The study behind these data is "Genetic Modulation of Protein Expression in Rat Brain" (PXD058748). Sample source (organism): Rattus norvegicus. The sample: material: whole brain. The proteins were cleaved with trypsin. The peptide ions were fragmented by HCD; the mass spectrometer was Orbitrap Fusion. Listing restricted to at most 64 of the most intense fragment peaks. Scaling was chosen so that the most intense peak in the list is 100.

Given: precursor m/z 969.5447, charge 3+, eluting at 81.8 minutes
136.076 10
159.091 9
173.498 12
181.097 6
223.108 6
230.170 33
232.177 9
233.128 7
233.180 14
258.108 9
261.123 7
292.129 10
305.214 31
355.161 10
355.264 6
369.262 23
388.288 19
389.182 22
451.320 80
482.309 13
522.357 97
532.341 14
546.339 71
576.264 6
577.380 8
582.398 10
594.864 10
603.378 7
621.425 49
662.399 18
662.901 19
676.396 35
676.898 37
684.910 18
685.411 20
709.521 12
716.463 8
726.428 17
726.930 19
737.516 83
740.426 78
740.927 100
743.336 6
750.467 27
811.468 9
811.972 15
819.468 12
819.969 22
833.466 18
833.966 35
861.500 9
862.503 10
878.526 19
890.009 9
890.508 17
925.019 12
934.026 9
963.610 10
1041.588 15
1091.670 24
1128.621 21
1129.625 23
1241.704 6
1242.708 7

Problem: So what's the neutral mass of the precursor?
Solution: Applying (m/z − 1.00728) × 3 yields 2905.612 Da.

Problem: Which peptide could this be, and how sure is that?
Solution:
1) (tmtpro)-K(tmtpro)PEQPYQWLSYQEVAK(tmtpro) (prob. 99%)

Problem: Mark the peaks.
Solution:
m/z 740.927: b7++ 13C
m/z 522.357: y2
m/z 737.516: b1
m/z 451.320: y1
m/z 740.426: b7++
m/z 546.339: b4++
m/z 621.425: y3
m/z 676.898: b6++ 13C
m/z 676.396: b6++
m/z 833.966: b8++ 13C
m/z 305.214: whole tag
m/z 750.467: y4
m/z 1091.670: b4
m/z 1129.625: y7 13C
m/z 369.262: b1++
m/z 389.182: internal-QPY
m/z 1128.621: y7
m/z 878.526: y5
m/z 833.466: b8++
m/z 890.508: b9++ 13C
m/z 1041.588: y6
m/z 482.309: b3++
m/z 709.521: a1
m/z 925.019: b10-NH3++
m/z 355.161: internal-PEQ
m/z 136.076: Y immonium
m/z 594.864: b5++
m/z 292.129: internal-YQ
m/z 963.610: b3
m/z 862.503: y5-NH3 13C
m/z 861.500: y5-NH3
m/z 159.091: W immonium
m/z 890.009: b9++
m/z 258.108: internal-EQ
m/z 1242.708: y8 13C
m/z 233.128: internal-PY-CO
m/z 261.123: internal-PY
m/z 1241.704: y8
m/z 743.336: internal-PEQPYQ

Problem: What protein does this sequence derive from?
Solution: Long-chain-fatty-acid--CoA ligase 6 (Acsl6, P33124), residues 113 to 128.

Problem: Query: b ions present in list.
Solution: b1, b3, b4, b5, b6, b7, b8 and b9.

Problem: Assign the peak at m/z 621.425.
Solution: At m/z 621.425 the ion is y3, which denotes the last 3 residues (VAK), charge 1+.